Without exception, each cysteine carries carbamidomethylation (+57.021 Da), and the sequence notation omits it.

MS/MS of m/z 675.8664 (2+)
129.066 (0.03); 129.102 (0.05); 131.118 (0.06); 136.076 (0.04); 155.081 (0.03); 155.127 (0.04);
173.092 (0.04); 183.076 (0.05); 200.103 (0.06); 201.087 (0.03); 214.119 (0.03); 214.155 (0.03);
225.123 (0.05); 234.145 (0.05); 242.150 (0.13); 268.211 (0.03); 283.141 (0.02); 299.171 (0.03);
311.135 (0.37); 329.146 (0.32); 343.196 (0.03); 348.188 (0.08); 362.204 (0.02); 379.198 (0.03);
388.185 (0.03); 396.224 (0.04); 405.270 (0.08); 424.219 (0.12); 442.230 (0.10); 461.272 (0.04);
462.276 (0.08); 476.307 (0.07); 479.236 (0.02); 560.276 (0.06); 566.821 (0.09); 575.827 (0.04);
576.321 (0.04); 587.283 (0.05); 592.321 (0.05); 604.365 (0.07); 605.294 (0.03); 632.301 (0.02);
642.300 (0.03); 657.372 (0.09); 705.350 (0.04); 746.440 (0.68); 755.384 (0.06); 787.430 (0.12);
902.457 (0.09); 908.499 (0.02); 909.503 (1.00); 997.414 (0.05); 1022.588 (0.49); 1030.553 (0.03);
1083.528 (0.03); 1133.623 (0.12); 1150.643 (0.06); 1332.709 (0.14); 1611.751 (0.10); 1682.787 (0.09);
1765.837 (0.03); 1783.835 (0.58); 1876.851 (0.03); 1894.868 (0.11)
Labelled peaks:
m/z 909.503: y8
m/z 746.440: y7
m/z 1022.588: y9
m/z 311.135: b3-H2O
m/z 329.146: b3
m/z 242.150: int. QL
m/z 1133.623: y10-NH3
m/z 424.219: b4-H2O
m/z 442.230: b4
m/z 405.270: y3
m/z 604.365: y5
m/z 476.307: y4
m/z 1150.643: y10
m/z 200.103: int. AQ
m/z 183.076: b2-H2O
m/z 587.283: b5-H2O
m/z 173.092: a2
m/z 136.076: immonium Y
m/z 575.827: y10++
m/z 155.127: y1
m/z 268.211: y2
m/z 605.294: b5
m/z 1083.528: b10
m/z 201.087: b2
m/z 214.155: int. QL-CO
What it could be:
#1 EAQLYAAQAHLK[Label:13C(6)15N(2)] - 99%
Error: -0.0 ppm
Intensity explained: 61%
Bonds covered: 9 of 11
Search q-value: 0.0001
Source protein: Nuclear autoantigenic sperm protein (NASP, P49321)
Residues: 536-547
Organism: Homo sapiens
Order taken from the database: E1-A2

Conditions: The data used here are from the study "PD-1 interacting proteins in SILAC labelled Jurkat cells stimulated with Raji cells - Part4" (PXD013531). Taxon: Homo sapiens. Recorded for this sample: strain: Jurkat T cells with heavy-labelled Raji B cells; material: PD-1-OST affinity-purified complexes from cell lysate; extract: Strep-Tactin affinity purification. Enzyme: trypsin. Instrument: Orbitrap Fusion Lumos. Charge deconvolution was applied to those fragments whose charge was readable.